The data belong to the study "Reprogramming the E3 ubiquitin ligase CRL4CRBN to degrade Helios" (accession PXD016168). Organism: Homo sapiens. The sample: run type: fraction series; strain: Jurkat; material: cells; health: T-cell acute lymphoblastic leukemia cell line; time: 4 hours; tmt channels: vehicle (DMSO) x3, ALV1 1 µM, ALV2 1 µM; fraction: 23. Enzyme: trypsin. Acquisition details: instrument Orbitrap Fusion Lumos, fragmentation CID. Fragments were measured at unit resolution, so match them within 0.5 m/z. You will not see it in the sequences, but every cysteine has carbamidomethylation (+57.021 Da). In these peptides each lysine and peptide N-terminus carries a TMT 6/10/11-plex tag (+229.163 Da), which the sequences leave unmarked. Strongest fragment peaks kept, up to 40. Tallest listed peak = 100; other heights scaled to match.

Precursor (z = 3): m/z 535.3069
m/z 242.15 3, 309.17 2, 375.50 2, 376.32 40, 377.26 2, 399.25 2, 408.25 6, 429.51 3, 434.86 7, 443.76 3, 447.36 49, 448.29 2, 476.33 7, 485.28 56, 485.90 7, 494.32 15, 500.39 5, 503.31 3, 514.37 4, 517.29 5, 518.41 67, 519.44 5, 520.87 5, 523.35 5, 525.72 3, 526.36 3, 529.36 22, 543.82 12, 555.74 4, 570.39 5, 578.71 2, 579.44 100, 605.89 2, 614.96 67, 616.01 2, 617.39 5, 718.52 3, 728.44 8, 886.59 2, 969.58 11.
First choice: SPAGGESATVAAK (99%)
PTMs: only the fixed ones
Formula: C63[13C]8H120N16[15N]2O23
Error: +0.4 ppm
Backbone bonds with an ion: 9 of 12
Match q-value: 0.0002
Source protein: N-alpha-acetyltransferase 30 (NAA30, Q147X3)
Protein's organism: Homo sapiens
Observed mass: 1602.899 Da
Peaks accounted for: 376.32 y1, 377.26 y1 iso1, 408.25 b7(2+), 434.86 b8-H2O(2+), 443.76 b8(2+), 447.36 y2, 448.29 y2 iso1, 485.28 b3, 494.32 b9(2+) or y8-H2O(2+), 500.39 y3-H2O, 503.31 y8(2+), 514.37 a4, 518.41 y3, 519.44 y3 iso1, 529.36 parent-H2O(3+), 543.82 b10(2+), 570.39 b11-H2O(2+), 579.44 b11(2+), 605.89 b12-H2O(2+), 614.96 b12(2+), 617.39 y4, 718.52 y5, 728.44 b6, 969.58 b9-H2O